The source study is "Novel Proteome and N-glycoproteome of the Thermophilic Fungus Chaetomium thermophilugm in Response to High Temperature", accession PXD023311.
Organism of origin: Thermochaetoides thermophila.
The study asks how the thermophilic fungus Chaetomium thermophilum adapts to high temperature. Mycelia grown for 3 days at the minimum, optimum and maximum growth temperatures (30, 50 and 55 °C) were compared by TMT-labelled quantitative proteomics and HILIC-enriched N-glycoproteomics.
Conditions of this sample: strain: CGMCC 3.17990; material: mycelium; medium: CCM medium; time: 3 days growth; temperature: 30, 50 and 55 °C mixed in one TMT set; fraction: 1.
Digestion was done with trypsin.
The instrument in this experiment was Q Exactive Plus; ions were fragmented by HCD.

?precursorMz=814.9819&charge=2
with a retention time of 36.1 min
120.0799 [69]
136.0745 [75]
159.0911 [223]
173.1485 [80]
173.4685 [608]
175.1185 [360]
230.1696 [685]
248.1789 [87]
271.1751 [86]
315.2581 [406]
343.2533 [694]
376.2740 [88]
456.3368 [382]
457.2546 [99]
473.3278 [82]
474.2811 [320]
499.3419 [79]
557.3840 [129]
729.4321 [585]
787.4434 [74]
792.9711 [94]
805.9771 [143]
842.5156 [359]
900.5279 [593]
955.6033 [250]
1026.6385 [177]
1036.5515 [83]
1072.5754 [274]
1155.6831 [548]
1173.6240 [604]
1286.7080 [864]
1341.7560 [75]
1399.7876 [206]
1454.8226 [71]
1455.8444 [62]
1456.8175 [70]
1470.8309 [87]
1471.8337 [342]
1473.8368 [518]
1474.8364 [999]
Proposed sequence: [+229.1629]-IITGDILAEWLR
Certainty: 99%
Modifications: a TMT 6/10/11-plex tag on the N-terminus | Elemental formula: C73[13C]4H126N17[15N]O20 | Theoretical neutral mass: 1627.9500 Da | Explained intensity: 68% | Backbone bonds with an ion: 10 of 11 | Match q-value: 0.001 | Observed mass: 1627.949 Da | Cleavage: one end was not made by the enzyme
Matched peaks: imm W at 159.09; y(1) at 175.12; whole tag at 230.17; y(2)-NH3 at 271.18; a(1) at 315.26; b(1) at 343.25; b(2) at 456.34; y(3)-NH3 at 457.25; y(3) at 474.28; b(3) at 557.38; b(5) at 729.43; y(6) at 787.44; prec-H2O(2+) at 805.98; b(6) at 842.52; y(7) at 900.53; b(7) at 955.60; b(8) at 1026.64; y(9) at 1072.58; b(9) at 1155.68; y(10) at 1173.62; y(11) at 1286.71; b(10) at 1341.76